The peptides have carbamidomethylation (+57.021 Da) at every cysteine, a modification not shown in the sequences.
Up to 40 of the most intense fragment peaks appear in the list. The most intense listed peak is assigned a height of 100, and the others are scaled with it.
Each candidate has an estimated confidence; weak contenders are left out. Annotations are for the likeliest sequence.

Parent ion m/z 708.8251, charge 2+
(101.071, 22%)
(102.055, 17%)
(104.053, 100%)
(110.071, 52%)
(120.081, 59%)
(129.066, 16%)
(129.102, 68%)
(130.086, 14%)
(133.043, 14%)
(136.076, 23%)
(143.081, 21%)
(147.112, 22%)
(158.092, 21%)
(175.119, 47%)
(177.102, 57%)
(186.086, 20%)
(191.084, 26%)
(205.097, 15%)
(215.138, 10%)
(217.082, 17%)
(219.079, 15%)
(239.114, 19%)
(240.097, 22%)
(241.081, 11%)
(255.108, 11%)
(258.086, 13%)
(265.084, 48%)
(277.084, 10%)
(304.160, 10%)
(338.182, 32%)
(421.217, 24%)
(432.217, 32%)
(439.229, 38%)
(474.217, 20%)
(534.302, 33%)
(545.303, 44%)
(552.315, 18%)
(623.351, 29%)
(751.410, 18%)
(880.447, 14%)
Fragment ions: 265.084 (y2 +MD), 338.182 (b3 +SLH), 439.229 (b4 +T), 552.315 (b5 +I), 623.351 (b6 +A), 751.410 (b7 +Q), 880.447 (b8 +E), 421.217 (b4-18), 534.302 (b5-18), 432.217 (b8-17^2), 101.071 (immonium Q), 102.055 (immonium E), 104.053 (immonium M), 110.071 (immonium H)
Match: SLHTIAQEQGSMD
Probability correct: 0.99
Modifications: none
Calculated mass: 1415.6351 Da
Matched intensity: 43%
Backbone bonds with an ion: 7 of 12
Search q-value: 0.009
Specificity: one end was not made by the enzyme

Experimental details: Digestion was done with trypsin. The instrument in this experiment was Q Exactive.